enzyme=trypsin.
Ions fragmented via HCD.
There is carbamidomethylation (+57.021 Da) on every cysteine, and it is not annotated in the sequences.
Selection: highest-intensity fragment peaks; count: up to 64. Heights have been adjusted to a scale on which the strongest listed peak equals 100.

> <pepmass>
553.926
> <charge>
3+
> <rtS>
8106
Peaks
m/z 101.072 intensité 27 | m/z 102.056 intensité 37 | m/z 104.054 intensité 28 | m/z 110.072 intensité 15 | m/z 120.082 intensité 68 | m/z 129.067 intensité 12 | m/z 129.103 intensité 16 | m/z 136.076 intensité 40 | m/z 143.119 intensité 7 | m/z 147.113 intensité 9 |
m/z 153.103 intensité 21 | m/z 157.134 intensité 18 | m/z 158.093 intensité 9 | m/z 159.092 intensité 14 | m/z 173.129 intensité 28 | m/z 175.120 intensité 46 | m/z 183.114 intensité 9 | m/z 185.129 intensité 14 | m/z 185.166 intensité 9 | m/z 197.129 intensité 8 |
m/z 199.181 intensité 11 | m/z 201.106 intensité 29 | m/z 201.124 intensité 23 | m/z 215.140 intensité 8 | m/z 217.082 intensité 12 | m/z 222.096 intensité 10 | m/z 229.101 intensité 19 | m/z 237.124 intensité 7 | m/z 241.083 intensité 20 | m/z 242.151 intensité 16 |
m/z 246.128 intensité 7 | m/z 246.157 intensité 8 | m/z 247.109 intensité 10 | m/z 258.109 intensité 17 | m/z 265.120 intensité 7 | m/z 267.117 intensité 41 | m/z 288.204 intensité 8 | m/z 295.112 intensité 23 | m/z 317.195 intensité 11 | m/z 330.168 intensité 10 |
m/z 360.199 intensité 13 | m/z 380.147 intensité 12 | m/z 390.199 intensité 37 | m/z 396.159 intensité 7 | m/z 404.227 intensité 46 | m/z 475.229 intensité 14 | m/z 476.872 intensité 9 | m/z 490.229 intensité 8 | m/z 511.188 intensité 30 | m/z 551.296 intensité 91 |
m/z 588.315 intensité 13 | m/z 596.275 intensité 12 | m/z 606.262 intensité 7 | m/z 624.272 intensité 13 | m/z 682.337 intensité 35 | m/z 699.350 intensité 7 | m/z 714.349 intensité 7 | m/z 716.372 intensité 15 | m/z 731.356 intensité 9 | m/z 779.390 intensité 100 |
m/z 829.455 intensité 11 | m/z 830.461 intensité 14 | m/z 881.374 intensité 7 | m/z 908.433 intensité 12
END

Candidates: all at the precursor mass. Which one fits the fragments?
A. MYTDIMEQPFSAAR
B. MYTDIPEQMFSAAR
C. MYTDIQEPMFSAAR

C

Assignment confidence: confident, 99%
Marked peaks:
ion	m/z
Q immonium	101.072
E immonium	102.056
M immonium	104.054
F immonium	120.082
Y immonium	136.076
y1-NH3	158.093
y1	175.120
internal-PM-CO	201.106
internal-TD	217.082
internal-PM	229.101
internal-YT-CO	237.124
internal-IQ	242.151
y2	246.157
internal-YT-H2O	247.109
internal-QE	258.109
internal-YT	265.120
a2	267.117
b2	295.112
y3	317.195
internal-TDI	330.168
internal-YTD	380.147
y7 2+	390.199
b3	396.159
y4	404.227
b4	511.188
y5	551.296
a5	596.275
b5-H2O	606.262
b5	624.272
y6	682.337
y7	779.390
b7	881.374
y8	908.433